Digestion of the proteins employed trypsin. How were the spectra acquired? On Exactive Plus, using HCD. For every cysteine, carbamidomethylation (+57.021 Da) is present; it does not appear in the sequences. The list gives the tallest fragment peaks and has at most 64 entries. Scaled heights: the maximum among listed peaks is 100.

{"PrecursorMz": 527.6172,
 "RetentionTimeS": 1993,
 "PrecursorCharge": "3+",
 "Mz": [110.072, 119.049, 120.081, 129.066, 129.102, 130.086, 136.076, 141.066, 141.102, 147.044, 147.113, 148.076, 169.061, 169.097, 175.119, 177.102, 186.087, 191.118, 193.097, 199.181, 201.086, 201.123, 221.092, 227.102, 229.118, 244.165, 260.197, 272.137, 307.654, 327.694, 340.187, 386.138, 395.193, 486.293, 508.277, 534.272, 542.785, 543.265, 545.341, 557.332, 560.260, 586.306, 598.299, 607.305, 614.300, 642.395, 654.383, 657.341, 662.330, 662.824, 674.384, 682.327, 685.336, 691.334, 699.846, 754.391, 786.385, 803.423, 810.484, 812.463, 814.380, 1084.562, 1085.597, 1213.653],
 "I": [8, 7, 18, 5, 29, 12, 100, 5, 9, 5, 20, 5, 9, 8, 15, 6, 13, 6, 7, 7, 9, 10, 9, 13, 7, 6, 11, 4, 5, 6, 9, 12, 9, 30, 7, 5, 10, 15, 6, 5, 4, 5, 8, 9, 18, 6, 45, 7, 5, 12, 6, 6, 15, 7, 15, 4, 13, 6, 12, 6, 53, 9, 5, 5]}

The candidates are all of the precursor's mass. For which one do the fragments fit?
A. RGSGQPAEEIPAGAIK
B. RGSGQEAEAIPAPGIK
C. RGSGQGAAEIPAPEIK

Choice C (RGSGQGAAEIPAPEIK). b and y ions matched: 2 for A, 2 for B and 12 for C.

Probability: 99%
Peak labels:
- 129.102: y1-H2O
- 130.086: y1-NH3
- 147.113: y1
- 260.197: y2
- 272.137: b6 2+
- 307.654: b7 2+
- 327.694: y6 2+
- 340.187: int(EIP)
- 395.193: int(PAPE)
- 486.293: y4
- 508.277: int(PAPEI)
- 543.265: b6
- 557.332: y5
- 586.306: a7
- 614.300: b7
- 654.383: y6
- 657.341: a8
- 685.336: b8
- 786.385: a9
- 814.380: b9